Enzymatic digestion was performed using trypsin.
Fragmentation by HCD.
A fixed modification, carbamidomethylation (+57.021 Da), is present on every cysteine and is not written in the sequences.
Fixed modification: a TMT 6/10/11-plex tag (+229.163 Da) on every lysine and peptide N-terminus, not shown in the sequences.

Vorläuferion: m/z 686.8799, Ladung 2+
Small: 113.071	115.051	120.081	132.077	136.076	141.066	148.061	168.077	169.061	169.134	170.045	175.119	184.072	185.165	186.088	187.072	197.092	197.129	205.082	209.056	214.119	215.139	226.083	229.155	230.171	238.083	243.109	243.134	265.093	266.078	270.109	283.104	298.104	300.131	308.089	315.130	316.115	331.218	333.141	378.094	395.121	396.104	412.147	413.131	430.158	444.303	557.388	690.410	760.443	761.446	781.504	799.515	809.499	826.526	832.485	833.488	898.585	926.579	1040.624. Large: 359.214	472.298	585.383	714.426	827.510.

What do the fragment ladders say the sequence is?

The uncharged mass of the precursor at m/z 686.8799 (2+) is 1371.745 Da.

y ladder, starting at 19.018 for water plus a proton, read from the C-terminus:
y1 148.061: +129.043 = E
y2 205.082: +57.021 = G
y3 333.141: +128.059 = Q
Delta (MH+ - last y): 1039.61 = residues not identified by this step

b ions, from the N-terminus, starting at a proton (1.007):
b1 359.214: +358.207 = E with the terminal +229.16
b2 472.298: +113.084 = L/I
b3 585.383: +113.085 = L/I
b4 714.426: +129.043 = E
b5 827.510: +113.084 = L/I
b6 926.579: +99.069 = V
b7 1040.624: +114.045 = N
Last b ion to whole peptide (MH+, less water): 314.12 = a gap that may be Q + W (this step gives no order)

Record: peptide ELIEIVNQGE, matched; mass 1371.745 Da, calculated. These steps cannot tell L from I.

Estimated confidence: confident
Ions assigned: y1 148.06 | internal-QG 186.09 | y2-H2O 187.07 | y2 205.08 | internal-VN 214.12 | internal-IE-CO 215.14 | whole tag 230.17 | internal-NQ 243.11 | internal-IE 243.13 | internal-NQG 300.13 | y3-H2O 315.13 | y3-NH3 316.12 | a1 331.22 | y3 333.14 | b1 359.21 | y4-NH3 430.16 | a2 444.30 | b2 472.30 | a3 557.39 | b3 585.38 | b4 714.43 | a5 799.52 | b5-H2O 809.50 | b5 827.51 | a6 898.59 | b6 926.58 | b7 1040.62